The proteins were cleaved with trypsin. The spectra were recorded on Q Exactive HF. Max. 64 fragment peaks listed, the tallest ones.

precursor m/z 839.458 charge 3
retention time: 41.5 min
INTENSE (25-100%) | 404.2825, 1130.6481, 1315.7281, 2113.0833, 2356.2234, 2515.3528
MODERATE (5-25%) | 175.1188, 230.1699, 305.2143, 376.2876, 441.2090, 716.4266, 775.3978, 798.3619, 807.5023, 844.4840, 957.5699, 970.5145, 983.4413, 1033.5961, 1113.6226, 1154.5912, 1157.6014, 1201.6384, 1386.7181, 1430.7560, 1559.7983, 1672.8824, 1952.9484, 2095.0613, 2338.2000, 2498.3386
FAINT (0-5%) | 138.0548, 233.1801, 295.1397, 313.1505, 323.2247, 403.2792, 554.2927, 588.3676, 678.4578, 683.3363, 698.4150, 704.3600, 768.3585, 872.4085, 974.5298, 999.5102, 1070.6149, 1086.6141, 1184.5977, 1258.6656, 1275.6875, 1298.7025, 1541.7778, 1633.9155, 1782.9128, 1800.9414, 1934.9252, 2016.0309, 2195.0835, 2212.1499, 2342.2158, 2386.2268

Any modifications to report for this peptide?
Yes. Present: a TMTpro tag on the N-terminus and a TMTpro tag on K16.

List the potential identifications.
[TMTpro]-VPSQQIEDGQPPEEAK[TMTpro]R - confident

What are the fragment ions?
y1 at 175.12 | int PSQ-H2O at 295.14 | intact tag at 305.21 | int PSQ at 313.15 | a1 at 376.29 | b1 at 404.28 | int PSQQ at 441.21 | int PSQQI at 554.29 | b3 at 588.37 | y3 at 678.46 | int PSQQIE at 683.34 | b4-H2O at 698.42 | b4 at 716.43 | y4 at 807.50 | b5 at 844.48 | b6 at 957.57 | y15-H2O++ at 999.51 | y6 at 1033.60 | b7 at 1086.61 | y7-NH3 at 1113.62 | y7 at 1130.65 | b8 at 1201.64 | b9 at 1258.67 | y9-NH3 at 1298.70 | y9 at 1315.73 | b10 at 1386.72 | y10 at 1430.76 | y11-H2O at 1541.78 | y11 at 1559.80 | y12 at 1672.88 | y13 at 1800.94 | y15 at 2016.03 | y16-H2O at 2095.06 | y16 at 2113.08